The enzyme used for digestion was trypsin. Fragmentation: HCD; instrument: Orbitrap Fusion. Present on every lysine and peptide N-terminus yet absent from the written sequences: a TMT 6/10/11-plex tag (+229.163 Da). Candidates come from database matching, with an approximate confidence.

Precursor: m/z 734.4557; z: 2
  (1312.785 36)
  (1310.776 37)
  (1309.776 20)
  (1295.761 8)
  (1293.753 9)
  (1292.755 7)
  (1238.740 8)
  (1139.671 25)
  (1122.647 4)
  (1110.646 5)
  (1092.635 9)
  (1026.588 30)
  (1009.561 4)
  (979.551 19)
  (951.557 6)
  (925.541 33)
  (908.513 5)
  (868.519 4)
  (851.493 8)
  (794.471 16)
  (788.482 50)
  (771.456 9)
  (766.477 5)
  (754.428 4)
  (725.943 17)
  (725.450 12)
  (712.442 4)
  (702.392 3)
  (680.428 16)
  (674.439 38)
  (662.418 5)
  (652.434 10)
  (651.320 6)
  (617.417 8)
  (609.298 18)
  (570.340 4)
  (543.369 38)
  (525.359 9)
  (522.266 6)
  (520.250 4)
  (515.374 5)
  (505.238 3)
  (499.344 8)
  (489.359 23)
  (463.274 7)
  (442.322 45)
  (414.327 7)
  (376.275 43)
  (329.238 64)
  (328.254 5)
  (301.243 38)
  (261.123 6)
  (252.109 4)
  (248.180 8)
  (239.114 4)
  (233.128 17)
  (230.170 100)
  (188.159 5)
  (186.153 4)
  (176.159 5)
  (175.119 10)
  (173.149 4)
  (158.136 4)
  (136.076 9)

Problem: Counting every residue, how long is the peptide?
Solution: A total of 9 residues.

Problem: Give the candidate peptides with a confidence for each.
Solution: VLTHNGQLK, probability 99%

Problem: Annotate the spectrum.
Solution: 230.170 cleaved tag; 239.114 int TH; 252.109 int HN; 301.243 a1; 329.238 b1; 376.275 y1; 414.327 a2; 442.322 b2; 463.274 y6²⁺; 489.359 y2; 515.374 a3; 525.359 b3-H2O; 543.369 b3; 570.340 y8²⁺; 617.417 y3; 652.434 a4; 662.418 b4-H2O; 674.439 y4; 680.428 b4; 725.450 parent-H2O²⁺; 725.943 parent-NH3²⁺; 766.477 a5; 771.456 y5-NH3; 788.482 y5; 794.471 b5; 851.493 b6; 908.513 y6-NH3; 925.541 y6; 951.557 a7; 979.551 b7; 1009.561 y7-NH3; 1026.588 y7; 1092.635 b8; 1122.647 y8-NH3; 1139.671 y8

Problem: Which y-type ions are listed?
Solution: y1, y2, y3, y4, y5, y6, y7 and y8.